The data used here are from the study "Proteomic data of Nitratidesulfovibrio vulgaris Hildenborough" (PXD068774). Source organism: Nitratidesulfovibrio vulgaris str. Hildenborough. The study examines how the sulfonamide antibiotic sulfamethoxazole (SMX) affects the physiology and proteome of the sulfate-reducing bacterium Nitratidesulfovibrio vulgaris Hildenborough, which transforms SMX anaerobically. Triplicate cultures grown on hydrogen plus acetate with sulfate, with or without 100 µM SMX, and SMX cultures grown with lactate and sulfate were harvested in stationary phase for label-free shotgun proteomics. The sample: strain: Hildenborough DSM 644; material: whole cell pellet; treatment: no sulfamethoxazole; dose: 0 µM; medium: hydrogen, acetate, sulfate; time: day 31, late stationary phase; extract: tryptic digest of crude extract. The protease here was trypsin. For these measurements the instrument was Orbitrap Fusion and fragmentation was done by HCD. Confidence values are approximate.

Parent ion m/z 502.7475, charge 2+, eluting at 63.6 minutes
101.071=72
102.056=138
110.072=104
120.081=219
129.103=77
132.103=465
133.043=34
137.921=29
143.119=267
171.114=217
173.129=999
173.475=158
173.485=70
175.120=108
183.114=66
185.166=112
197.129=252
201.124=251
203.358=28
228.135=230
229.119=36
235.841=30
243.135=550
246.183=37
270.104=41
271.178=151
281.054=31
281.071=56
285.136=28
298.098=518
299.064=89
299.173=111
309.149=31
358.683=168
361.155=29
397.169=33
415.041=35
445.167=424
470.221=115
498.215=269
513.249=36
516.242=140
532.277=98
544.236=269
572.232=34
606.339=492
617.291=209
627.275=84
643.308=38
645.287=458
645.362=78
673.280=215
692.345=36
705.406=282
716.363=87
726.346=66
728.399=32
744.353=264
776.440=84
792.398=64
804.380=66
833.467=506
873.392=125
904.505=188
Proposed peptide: TVC[Carbamidomethyl]HFVEL 0.99
PTMs: carbamidomethylation on C3; Precursor error: +0.7 ppm; Backbone bonds with an ion: 6 of 7; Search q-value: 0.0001; From protein: Electron transport complex protein RnfC, putative (DVU_2792, Q727R3); Location: 394-401; Measured neutral mass: 1003.480 Da
Explained peaks:
y1: 132.10
y6: 804.38
b2: 201.12
b3: 361.16
b4: 498.22
b5: 645.29
b6: 744.35
b7: 873.39
y2-H2O: 243.14
b2-H2O: 183.11
b5-H2O: 627.28
b6-H2O: 726.35
a2: 173.13
a4: 470.22
a5: 617.29
a6: 716.36
internal-VC[Carbamidomethyl]H: 397.17
internal-C[Carbamidomethyl]HF: 445.17
internal-HFVE: 513.25
internal-VC[Carbamidomethyl]HF: 544.24
imm(E): 102.06
imm(H): 110.07
imm(F): 120.08
imm(C(cam)): 133.04
Probably co-isolated: VAGAVGFNLR (2+, m/z 502.29): b2 171.11, y1 175.12, b3 228.14, b4 299.17, y5 606.34, y6 705.41, y7 776.44, y8 833.47, y9 904.51